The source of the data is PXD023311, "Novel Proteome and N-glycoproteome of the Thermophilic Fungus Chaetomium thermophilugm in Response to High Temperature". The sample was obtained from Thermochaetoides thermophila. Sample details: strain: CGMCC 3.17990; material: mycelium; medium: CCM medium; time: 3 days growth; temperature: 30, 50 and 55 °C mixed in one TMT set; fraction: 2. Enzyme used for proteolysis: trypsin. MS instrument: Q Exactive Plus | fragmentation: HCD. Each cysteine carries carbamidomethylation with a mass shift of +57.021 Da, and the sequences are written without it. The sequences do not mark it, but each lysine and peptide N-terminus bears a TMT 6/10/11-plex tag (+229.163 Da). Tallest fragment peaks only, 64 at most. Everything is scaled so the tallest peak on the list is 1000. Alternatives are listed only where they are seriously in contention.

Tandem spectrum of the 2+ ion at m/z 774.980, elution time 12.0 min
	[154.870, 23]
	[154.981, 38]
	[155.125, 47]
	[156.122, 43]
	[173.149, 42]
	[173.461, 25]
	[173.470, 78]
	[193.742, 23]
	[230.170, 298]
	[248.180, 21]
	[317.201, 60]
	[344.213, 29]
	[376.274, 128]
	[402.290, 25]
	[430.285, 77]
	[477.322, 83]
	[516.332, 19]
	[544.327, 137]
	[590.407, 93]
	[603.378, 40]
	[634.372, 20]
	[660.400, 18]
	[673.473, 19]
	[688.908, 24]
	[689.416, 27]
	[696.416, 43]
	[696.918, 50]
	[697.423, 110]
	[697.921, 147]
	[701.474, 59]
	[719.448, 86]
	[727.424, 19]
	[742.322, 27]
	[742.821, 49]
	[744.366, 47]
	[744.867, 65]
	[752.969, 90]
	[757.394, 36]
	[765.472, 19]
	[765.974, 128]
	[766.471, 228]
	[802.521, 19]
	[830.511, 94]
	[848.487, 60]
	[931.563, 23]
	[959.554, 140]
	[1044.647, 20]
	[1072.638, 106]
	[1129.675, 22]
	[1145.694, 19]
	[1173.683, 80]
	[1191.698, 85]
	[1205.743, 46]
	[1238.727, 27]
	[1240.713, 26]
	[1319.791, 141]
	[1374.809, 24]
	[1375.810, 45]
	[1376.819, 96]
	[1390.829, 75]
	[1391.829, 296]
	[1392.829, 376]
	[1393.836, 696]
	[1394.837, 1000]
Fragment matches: {"intact tag": 230.170, "b1": 344.213, "y1": 376.274, "y2": 477.322, "y3": 590.407, "y6++": 603.378, "a2": 673.473, "b2": 701.474, "y4": 719.448, "parent-H2O++": 765.974, "parent-NH3++": 766.471, "a3": 802.521, "b3": 830.511, "y5": 848.487, "a4": 931.563, "b4": 959.554, "a5": 1044.647, "b5": 1072.638, "a6": 1145.694, "b6": 1173.683, "y6": 1205.743}
Assignment: NKEELTK (99%)
Elemental formula: C60[13C]12H124N13[15N]3O20
Theoretical neutral mass: 1547.9491 Da
Explained intensity: 29%
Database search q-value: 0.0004
Species: Chaetomium thermophilum
Measured neutral mass: 1547.945 Da